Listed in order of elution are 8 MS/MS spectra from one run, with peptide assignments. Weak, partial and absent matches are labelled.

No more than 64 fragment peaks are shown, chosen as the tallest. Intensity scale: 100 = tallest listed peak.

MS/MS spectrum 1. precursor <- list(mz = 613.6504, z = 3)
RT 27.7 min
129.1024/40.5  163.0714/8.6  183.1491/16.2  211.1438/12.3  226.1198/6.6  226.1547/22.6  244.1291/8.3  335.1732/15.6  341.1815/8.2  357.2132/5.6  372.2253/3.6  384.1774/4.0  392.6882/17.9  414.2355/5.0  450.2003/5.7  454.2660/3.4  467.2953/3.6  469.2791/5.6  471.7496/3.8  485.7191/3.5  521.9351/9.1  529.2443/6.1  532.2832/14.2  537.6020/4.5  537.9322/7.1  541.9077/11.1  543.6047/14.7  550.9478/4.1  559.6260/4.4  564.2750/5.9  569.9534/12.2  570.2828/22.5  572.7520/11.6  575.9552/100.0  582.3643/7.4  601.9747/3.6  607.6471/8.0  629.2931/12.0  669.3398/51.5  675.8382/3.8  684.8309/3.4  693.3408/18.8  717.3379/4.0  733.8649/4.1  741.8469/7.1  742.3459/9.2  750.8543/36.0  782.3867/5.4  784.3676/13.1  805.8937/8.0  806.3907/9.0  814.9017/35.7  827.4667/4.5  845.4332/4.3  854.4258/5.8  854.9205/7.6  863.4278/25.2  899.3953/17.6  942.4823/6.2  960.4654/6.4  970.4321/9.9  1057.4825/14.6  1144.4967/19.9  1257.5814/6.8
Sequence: LPKDKLSSADDHRVNSG
Est. probability: 99%
Chemical formula: C76H127N25O28; Share of listed intensity explained: 74%; Taxon: Homo sapiens; Neutral mass: 1837.929 Da
What each peak is: y2 (163.0714), a2 (183.1491), b2 (211.1438), PK internal (226.1547), KD internal (244.1291), y6++ (335.1732), PKD internal (341.1815), DKL internal (357.2132), KDK internal (372.2253), y7-NH3++ (384.1774), y7++ (392.6882), y8++ (450.2003), b4 (454.2660), PKDK internal (469.2791), y9++ (485.7191), y5 (532.2832), y15+++ (543.6047), y11++ (572.7520), y16+++ (575.9552), b5 (582.3643), p-H2O+++ (607.6471), y12++ (629.2931), y6 (669.3398), y13-NH3++ (684.8309), y13++ (693.3408), y14-H2O++ (741.8469), y14-NH3++ (742.3459), y14++ (750.8543), y7 (784.3676), y15-H2O++ (805.8937), y15-NH3++ (806.3907), y15++ (814.9017), y16-H2O++ (854.4258), y16-NH3++ (854.9205), y16++ (863.4278), y8 (899.3953), y9 (970.4321), y11 (1144.4967), y12 (1257.5814)

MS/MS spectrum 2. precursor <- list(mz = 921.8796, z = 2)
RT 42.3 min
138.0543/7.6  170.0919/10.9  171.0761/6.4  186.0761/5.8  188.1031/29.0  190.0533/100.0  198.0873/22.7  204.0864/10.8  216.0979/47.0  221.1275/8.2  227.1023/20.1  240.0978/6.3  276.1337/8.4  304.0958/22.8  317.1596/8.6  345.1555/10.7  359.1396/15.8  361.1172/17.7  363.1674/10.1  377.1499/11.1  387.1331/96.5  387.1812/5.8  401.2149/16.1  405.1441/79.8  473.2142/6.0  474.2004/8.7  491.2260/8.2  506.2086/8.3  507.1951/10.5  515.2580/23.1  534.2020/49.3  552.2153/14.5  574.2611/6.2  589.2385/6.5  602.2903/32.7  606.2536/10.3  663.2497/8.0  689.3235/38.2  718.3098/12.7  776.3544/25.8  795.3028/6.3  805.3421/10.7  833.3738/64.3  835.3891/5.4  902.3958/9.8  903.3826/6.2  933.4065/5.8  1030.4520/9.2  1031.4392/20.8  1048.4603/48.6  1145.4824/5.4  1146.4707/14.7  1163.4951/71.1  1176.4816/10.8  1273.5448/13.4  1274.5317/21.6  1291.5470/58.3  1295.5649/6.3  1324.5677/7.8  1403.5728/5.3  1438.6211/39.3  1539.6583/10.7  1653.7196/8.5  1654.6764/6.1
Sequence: [Acetyl]-M[Oxidation]NTFQDQSGSSSNREP
Est. probability: 99%
Chemical formula: C72H111N23O32S; Share of listed intensity explained: 83%; Taxon: Homo sapiens; Neutral mass: 1841.745 Da
What each peak is: NT-CO internal (188.1031), b1 (190.0533), NT-H2O internal (198.0873), NT internal (216.0979), y2-H2O (227.1023), b2-CH4SO (240.0978), FQ internal (276.1337), b2 (304.0958), NTF-H2O internal (345.1555), NTF internal (363.1674), a3 (377.1499), b3-H2O (387.1331), y3 (401.2149), b3 (405.1441), NTFQ internal (491.2260), y4 (515.2580), b4-H2O (534.2020), b4 (552.2153), y5 (602.2903), b5-NH3 (663.2497), y6 (689.3235), y7 (776.3544), b6 (795.3028), y8 (833.3738), y9-H2O (902.3958), y9-NH3 (903.3826), y10-H2O (1030.4520), y10-NH3 (1031.4392), y10 (1048.4603), y11-H2O (1145.4824), y11-NH3 (1146.4707), y11 (1163.4951), y12-H2O (1273.5448), y12-NH3 (1274.5317), y12 (1291.5470), y13 (1438.6211), y14 (1539.6583), y15 (1653.7196)

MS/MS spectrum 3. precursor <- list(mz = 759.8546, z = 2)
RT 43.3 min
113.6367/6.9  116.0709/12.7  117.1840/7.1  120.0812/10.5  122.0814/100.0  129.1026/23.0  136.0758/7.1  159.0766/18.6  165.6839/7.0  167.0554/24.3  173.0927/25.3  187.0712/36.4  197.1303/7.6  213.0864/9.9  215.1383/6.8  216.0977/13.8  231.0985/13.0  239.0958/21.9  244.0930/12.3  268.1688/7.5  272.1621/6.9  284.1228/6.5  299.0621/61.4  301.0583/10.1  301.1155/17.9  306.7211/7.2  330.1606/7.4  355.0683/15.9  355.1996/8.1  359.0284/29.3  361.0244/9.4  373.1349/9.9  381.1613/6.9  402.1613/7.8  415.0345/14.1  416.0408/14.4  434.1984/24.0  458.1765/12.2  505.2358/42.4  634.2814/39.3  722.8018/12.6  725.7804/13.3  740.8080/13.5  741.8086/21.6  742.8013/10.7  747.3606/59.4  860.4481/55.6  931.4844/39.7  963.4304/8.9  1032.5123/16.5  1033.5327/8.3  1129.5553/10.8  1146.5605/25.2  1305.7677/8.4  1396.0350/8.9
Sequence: DAGENTALLEAGRSD
Est. probability: 99%
Chemical formula: C60H99N19O27; Share of listed intensity explained: 40%; Taxon: Homo sapiens; Neutral mass: 1517.695 Da
What each peak is: a2 (159.0766), b2 (187.0712), a3 (216.0977), b3 (244.0930), GEN internal (301.1155), b4 (373.1349), GENT internal (402.1613), y4 (434.1984), y5 (505.2358), y6 (634.2814), y7 (747.3606), y8 (860.4481), y9 (931.4844), y11-NH3 (1129.5553), y11 (1146.5605)

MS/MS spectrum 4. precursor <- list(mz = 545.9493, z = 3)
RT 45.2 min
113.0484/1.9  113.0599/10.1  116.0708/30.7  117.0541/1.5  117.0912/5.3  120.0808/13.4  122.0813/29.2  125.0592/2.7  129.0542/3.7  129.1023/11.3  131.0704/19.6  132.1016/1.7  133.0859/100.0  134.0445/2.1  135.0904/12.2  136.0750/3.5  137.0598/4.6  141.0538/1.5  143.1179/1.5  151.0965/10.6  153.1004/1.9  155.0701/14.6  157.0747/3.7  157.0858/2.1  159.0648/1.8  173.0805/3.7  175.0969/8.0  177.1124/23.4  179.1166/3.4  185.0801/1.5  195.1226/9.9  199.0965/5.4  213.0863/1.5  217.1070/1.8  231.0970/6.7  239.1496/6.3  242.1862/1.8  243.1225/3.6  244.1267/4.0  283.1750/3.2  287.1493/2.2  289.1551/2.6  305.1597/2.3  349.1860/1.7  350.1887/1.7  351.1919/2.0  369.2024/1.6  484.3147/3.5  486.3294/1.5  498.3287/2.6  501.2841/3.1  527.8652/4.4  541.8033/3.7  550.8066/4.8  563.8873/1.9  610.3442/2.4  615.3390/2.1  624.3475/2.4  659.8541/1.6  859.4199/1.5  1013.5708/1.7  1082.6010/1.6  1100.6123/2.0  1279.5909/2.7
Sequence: IKNVRTATESFASDP
Est. probability: 99%
Chemical formula: C70H114N20O25; Share of listed intensity explained: 17%; Taxon: Homo sapiens; Neutral mass: 1634.826 Da
What each peak is: y1 (116.0708), immonium F (120.0808), y2-H2O (213.0863), y2 (231.0970), b2 (242.1862), b10-H2O++ (541.8033), b10++ (550.8066), b11-H2O++ (615.3390), b11++ (624.3475), b12++ (659.8541), b9 (1013.5708), b10-H2O (1082.6010), b10 (1100.6123)

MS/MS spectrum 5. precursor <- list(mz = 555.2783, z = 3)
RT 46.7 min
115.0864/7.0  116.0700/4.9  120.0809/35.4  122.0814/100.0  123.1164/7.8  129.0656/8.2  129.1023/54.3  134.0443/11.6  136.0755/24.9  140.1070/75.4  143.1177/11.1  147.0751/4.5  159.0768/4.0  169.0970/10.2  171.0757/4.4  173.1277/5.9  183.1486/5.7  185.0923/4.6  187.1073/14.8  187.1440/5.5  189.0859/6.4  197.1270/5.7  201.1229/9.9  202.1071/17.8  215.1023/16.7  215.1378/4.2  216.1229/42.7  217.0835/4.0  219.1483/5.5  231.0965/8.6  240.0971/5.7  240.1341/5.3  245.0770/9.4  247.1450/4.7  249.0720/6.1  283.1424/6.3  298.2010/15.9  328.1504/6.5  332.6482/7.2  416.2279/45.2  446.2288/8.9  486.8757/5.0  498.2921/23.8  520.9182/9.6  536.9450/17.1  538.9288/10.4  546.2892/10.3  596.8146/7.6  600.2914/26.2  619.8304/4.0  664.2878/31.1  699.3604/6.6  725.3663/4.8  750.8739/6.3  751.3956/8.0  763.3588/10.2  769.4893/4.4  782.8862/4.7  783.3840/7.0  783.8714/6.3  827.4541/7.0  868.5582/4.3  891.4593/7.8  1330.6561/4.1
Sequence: VDEQTTVKVPMM[Oxidation]NR
Est. probability: 45%
Alternatives: VDEQTTVKVPM[Oxidation]MNR - 40%
Taxon: Bos taurus; Neutral mass: 1662.813 Da
What each peak is, taking the likeliest candidate: a2 (187.1073), b2 (215.1023), y5++ (332.6482), y7++ (446.2288), y9++ (546.2892), y10++ (596.8146), y5-CH4SO (600.2914), y5 (664.2878), y6-CH4SO (699.3604), y12++ (725.3663), y13-CH4SO++ (750.8739), y6 (763.3588), y13++ (782.8862), y13++ iso1 (783.3840), y7-CH4SO (827.4541), y7 (891.4593)

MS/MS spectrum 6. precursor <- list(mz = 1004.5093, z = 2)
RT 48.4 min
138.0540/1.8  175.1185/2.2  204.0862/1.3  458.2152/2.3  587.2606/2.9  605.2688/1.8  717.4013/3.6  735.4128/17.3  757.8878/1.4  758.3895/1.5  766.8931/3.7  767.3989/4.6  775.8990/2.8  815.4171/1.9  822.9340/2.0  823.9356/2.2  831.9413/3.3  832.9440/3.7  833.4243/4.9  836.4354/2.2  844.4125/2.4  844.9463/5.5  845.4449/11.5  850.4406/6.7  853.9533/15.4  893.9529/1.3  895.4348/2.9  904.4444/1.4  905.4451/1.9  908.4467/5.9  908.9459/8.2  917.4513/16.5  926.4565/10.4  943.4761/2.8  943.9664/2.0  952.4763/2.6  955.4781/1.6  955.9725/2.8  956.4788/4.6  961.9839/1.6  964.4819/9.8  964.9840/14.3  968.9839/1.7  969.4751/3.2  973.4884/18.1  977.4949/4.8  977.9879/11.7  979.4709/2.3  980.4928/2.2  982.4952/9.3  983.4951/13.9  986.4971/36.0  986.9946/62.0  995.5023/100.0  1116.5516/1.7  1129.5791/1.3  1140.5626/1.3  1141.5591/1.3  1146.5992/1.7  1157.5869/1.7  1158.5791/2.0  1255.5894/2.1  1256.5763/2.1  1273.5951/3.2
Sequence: WDRETRSARDTAQIFR
Est. probability: 90%
Chemical formula: C85H134N30O27; Share of listed intensity explained: 48%; Taxon: Homo sapiens; Neutral mass: 2007.004 Da
What each peak is: y1 (175.1185), b3 (458.2152), b4 (587.2606), y6-H2O (717.4013), y6 (735.4128), y13-H2O++ (766.8931), y13-NH3++ (767.3989), y13++ (775.8990), y7-NH3 (833.4243), b6 (844.4125), y14-H2O++ (844.9463), y14-NH3++ (845.4449), y7 (850.4406), y14++ (853.9533), b15-H2O++ (908.4467), b15-NH3++ (908.9459), b15++ (917.4513), p-H2O++ (995.5023), b9-H2O (1140.5626), b9-NH3 (1141.5591), y10-H2O (1146.5992), b9 (1158.5791), b10-H2O (1255.5894), b10-NH3 (1256.5763), b10 (1273.5951)

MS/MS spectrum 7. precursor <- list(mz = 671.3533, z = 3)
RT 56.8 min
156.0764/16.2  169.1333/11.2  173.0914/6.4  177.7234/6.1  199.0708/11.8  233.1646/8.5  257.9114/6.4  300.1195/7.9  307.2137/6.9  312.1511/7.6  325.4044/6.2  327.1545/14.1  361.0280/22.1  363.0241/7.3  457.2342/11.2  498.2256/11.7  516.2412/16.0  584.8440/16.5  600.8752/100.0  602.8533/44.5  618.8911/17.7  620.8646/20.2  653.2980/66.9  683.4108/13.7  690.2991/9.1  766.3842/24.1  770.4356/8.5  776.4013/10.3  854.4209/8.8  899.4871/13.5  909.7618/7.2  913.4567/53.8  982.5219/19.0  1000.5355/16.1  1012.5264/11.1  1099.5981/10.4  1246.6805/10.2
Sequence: KPVTTGVSETVFLPREDH
Est. probability: 90%
Chemical formula: C89H142N24O29; Share of listed intensity explained: 45%; Taxon: Homo sapiens; Neutral mass: 2011.038 Da
What each peak is: y1 (156.0764), b3-H2O (307.2137), y5++ (327.1545), y7++ (457.2342), y5 (653.2980), b7 (683.4108), y6 (766.3842), b8 (770.4356), b9 (899.4871), y7 (913.4567), b10-H2O (982.5219), b10 (1000.5355), y8 (1012.5264), b11 (1099.5981), b12 (1246.6805)

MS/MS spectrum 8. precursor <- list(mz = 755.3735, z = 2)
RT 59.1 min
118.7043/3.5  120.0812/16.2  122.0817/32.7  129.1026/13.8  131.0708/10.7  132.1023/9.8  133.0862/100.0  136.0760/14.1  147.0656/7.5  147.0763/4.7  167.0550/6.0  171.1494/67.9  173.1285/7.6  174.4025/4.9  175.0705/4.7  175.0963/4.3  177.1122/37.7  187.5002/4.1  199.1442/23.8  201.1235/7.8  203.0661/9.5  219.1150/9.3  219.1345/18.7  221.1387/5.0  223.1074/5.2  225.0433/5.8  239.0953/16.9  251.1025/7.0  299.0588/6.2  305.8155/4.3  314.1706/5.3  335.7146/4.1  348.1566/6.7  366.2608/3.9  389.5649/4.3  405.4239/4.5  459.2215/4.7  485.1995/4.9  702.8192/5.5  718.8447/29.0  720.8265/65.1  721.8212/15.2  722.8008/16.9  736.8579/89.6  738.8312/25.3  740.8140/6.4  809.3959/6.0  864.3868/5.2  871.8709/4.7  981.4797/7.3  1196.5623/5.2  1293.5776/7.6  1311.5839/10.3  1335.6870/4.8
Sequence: VVDNTTAKEFADSL
Est. probability: 90%
Chemical formula: C65H104N16O25; Share of listed intensity explained: 24%; Neutral mass: 1508.732 Da
What each peak is: immonium F (120.0812), y1 (132.1023), a2 (171.1494), b2 (199.1442), y2-H2O (201.1235), y2 (219.1345), b3 (314.1706), EFA internal (348.1566), y7 (809.3959), y9 (981.4797), y11 (1196.5623), y12-H2O (1293.5776), y12 (1311.5839)

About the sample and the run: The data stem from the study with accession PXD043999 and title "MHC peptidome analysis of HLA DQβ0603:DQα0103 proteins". Species sampled: Homo sapiens. HLA class II DQB1*06:03:DQA1*01:03 proteins were purified from two EBV-transformed B cell lines and their bound peptides were identified by LC-MS/MS. The question is which HLA class I derived peptides are presented, in a line strongly reactive to a patient serum versus a weakly reactive one. Sample details: material: EBV-transformed B cell line, HLA-DQ peptidome. Undigested sample; no protease applied. Precursors were fragmented using HCD; instrument: Q Exactive.